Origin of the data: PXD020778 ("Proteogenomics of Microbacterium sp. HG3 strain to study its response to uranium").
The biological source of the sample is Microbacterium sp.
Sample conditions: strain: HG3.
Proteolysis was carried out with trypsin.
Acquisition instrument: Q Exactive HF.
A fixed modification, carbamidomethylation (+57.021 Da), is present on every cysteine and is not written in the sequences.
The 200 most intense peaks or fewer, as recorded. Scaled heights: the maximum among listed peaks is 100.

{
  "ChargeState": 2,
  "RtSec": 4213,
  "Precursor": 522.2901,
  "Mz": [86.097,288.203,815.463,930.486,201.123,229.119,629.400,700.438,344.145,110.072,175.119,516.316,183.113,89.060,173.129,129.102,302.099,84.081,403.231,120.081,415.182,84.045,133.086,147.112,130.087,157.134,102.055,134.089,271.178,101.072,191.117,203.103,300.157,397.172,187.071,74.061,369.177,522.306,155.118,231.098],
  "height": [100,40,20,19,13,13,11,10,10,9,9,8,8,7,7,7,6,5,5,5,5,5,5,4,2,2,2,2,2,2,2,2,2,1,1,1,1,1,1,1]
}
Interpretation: IDDALLDLR (0.99)
PTMs: none
Chemical formula: C45H78N12O16
Theoretical neutral mass: 1042.5659 Da
Precursor mass error: -0.2 ppm
Intensity explained: 77%
Bonds covered: 8 of 8
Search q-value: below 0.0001
Observed mass: 1042.566 Da
Order not shown by the fragments: none
Peak labels: 86.097 = imm L/I | 175.119 = y_1 | 187.071 = int. DA | 201.123 = a_2 | 229.119 = b_2 | 271.178 = y_2-NH3 | 288.203 = y_2 | 300.157 = int. DAL | 302.099 = int. DDA | 344.145 = b_3 | 397.172 = b_4-H2O | 403.231 = y_3 | 415.182 = b_4 | 516.316 = y_4 | 629.400 = y_5 | 700.438 = y_6 | 815.463 = y_7 | 930.486 = y_8